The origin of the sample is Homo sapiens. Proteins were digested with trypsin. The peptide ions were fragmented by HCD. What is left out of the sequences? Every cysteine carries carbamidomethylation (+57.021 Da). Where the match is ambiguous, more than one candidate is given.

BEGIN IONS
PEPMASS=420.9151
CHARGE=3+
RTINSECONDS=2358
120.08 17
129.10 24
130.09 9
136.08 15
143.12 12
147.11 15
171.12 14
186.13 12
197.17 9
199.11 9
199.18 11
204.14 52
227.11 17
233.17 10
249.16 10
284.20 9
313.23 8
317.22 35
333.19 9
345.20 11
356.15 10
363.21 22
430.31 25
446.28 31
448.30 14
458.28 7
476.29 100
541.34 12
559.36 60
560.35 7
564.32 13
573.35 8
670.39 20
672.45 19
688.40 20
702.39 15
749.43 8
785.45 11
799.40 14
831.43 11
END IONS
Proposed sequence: KAYLPQ(+0.98)ELLGK - 99%
Modifications: deamidation on Q6
Molecular formula: C59H97N13O17
Calculated mass: 1259.7125 Da
Explained intensity: 77%
Source protein: Small ribosomal subunit protein mS29 (DAP3, P51398)
Position in protein: 321-331
Taxon: Homo sapiens
Order not fixed by the main ion series: K1-Y3
Fragment matches:
m/z 129.10: y1-H2O
m/z 130.09: y1-NH3
m/z 136.08: immonium Y
m/z 143.12: int(LG-CO)
m/z 147.11: y1
m/z 171.12: int(LG)
m/z 186.13: y2-H2O
m/z 199.11: int(PQ(+0.98)-CO)
m/z 204.14: y2
m/z 227.11: int(PQ(+0.98))
m/z 284.20: int(LLG)
m/z 317.22: y3
m/z 345.20: b3-H2O
m/z 356.15: int(PQ(+0.98)E)
m/z 363.21: b3
m/z 430.31: y4
m/z 448.30: a4
m/z 458.28: b4-H2O
m/z 476.29: b4
m/z 541.34: y5-H2O
m/z 559.36: y5
m/z 573.35: b5
m/z 670.39: y6-H2O
m/z 688.40: y6
m/z 702.39: b6
m/z 785.45: y7
m/z 831.43: b7